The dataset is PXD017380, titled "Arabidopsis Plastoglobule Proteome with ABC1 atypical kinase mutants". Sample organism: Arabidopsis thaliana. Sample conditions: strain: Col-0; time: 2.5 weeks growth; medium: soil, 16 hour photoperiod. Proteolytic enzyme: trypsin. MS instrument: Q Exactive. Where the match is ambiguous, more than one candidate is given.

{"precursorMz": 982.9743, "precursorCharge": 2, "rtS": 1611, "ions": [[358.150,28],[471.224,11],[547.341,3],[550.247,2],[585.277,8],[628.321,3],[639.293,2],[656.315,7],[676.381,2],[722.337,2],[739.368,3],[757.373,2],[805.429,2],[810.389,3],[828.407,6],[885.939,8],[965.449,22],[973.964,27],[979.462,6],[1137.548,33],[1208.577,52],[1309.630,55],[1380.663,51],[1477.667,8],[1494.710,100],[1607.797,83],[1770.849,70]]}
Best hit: GHYLNATAGTC[Propionamide]EEMIKR, probability 45%; GHYLNATAGTC[Propionamide]EEMLKR, probability 45%
The sequence fits with Ile and with Leu.
Identified fragments (top candidate): y(4) = 547.34, y(5) = 676.38, y(6) = 805.43, y(7) = 979.46, y(9) = 1137.55, y(10) = 1208.58, y(11) = 1309.63, y(12) = 1380.66, y(13) = 1494.71, y(14) = 1607.80, y(15) = 1770.85, y(15)^2+ = 885.94, b(3) = 358.15, b(5) = 585.28, b(6) = 656.32, b(7) = 757.37, b(8) = 828.41, y(13)-NH3 = 1477.67, b(6)-NH3 = 639.29, b(8)-H2O = 810.39, a(6) = 628.32, p-H2O^2+ = 973.96